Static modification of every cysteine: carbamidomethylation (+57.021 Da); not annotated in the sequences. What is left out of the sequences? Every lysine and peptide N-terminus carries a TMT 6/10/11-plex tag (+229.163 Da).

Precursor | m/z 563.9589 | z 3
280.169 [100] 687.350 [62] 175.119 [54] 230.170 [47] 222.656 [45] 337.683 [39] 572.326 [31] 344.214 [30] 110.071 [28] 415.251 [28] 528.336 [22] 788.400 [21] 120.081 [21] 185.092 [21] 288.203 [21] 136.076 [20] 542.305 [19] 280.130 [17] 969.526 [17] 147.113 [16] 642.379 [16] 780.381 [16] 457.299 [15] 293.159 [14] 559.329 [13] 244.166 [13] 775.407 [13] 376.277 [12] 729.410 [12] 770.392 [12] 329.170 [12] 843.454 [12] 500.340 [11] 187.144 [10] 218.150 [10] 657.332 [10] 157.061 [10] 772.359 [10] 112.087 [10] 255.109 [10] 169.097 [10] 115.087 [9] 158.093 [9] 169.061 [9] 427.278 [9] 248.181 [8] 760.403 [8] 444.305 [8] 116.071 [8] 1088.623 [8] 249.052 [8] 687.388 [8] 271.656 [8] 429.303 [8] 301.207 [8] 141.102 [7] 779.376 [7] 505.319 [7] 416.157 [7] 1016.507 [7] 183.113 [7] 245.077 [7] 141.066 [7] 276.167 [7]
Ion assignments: {"Imm-R-NH3": 112.09, "y(1)-NH3": 158.09, "y(1)": 175.12, "y(3)^2": 222.66, "whole tag": 230.17, "y(4)-NH3^2": 271.66, "y(4)^2": 280.17, "y(2)": 288.20, "y(5)-NH3^2": 329.17, "y(5)^2": 337.68, "b(1)": 344.21, "y(3)-NH3": 427.28, "a(2)": 429.30, "y(3)": 444.31, "b(2)": 457.30, "y(4)-NH3": 542.31, "y(4)": 559.33, "b(3)": 572.33, "y(5)-NH3": 657.33, "b(4)": 687.35, "a(5)": 760.40, "b(5)-H2O": 770.39, "y(6)-NH3": 772.36, "b(5)": 788.40, "b(7)": 1016.51}
Assignment: NLDDTIDDDRLR (confidence 99%)
Monoisotopic mass: 1688.8532 Da
Explained intensity: 56%
Bonds covered: 10 of 11
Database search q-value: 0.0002
Species: Drosophila melanogaster
Measured neutral mass: 1688.855 Da
Order not shown by the fragments: I6-D7

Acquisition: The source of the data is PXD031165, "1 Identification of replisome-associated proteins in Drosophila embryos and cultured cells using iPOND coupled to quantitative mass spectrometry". Organism of origin: Drosophila melanogaster. Recorded for this sample: extract: iPOND streptavidin pull-down of EdU-labelled nascent chromatin; multiplexed conditions: EdU pulse and thymidine chase replicates. Digestion of the proteins employed trypsin. Ions fragmented via HCD.